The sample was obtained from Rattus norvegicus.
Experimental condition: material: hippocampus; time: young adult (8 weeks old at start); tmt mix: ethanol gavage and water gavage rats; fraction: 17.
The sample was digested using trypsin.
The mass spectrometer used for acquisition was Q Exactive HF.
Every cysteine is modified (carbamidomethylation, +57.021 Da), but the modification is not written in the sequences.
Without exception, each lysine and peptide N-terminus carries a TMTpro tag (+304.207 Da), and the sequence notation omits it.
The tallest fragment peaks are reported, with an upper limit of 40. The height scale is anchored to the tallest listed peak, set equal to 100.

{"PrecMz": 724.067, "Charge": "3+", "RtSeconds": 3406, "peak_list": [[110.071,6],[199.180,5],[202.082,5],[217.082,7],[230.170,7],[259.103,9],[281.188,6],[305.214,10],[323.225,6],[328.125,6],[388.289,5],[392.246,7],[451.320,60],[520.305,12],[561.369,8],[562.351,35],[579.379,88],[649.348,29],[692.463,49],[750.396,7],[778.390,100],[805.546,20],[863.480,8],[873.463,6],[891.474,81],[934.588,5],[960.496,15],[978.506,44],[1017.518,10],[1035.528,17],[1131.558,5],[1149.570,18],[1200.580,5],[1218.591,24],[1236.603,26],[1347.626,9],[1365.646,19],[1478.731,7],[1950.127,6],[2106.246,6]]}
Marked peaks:
451.320	y1 +K
579.379	y2 +Q
692.463	y3 +I
805.546	y4 +L
934.588	y5 +E
392.246	b1 +S
520.305	b2 +Q
649.348	b3 +E
778.390	b4 +E
891.474	b5 +L
978.506	b6 +S
1035.528	b7 +G
1149.570	b8 +N
1236.603	b9 +S
1365.646	b10 +E
1478.731	b11 +L
561.369	y2-H2O
562.351	y2-NH3
873.463	b5-H2O
960.496	b6-H2O
1017.518	b7-H2O
1131.558	b8-H2O
1218.591	b9-H2O
1347.626	b10-H2O
750.396	a4
863.480	a5
202.082	int(NS)
217.082	int(SE)
259.103	int(SGN)
305.214	whole tag
Leading candidate: SQEELSGNSELIQK
Estimated confidence: confident
Modified residues: only the fixed ones
Molecular formula: C80[13C]14H158N20[15N]4O33
Calculated mass: 2169.1774 Da
Intensity explained: 93%
Bonds covered: 13 of 13
Species: Rattus norvegicus
Measured neutral mass: 2169.179 Da
Cleavage: one end was not made by the enzyme